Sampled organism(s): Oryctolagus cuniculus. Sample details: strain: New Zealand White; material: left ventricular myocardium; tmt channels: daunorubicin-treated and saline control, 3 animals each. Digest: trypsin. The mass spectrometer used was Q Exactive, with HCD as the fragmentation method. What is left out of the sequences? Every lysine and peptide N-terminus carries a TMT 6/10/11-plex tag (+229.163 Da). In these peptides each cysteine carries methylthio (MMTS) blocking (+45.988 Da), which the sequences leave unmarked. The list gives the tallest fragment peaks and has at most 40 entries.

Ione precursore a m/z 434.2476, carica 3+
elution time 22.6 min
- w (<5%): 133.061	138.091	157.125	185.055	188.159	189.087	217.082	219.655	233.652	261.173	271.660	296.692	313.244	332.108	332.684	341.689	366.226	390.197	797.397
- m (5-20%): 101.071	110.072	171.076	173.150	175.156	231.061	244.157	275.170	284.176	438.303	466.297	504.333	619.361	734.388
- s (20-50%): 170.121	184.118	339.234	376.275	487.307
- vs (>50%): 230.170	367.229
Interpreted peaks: 376.275 y1, 504.333 y2, 619.361 y3, 734.388 y4, 367.229 b1, 184.118 b1^2, 466.297 b2, 233.652 b2^2, 284.176 b3^2, 341.689 b4^2, 797.397 b5, 487.307 y2-NH3, 244.157 y2-NH3^2, 275.170 b3-H2O^2, 332.684 b4-H2O^2, 390.197 b5-H2O^2, 339.234 a1, 438.303 a2, 189.087 int TD-CO, 217.082 int TD, 231.061 int DD, 332.108 int TDD, 101.071 imm Q, 110.072 imm H, 230.170 tag ion
Sequences that fit:
1) HVTDDQK - 99%
Molecular formula: C50[13C]8H95N13[15N]2O18
Calculated monoisotopic mass: 1299.7189 Da
Error: +1.6 ppm
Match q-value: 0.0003
From protein: Cyclase associated actin cytoskeleton regulatory protein 2 (CAP2, A0A5F9CMK0)
Protein's organism: Oryctolagus cuniculus
Precursor neutral mass: 1299.721 Da
Residues whose order the peaks leave open: none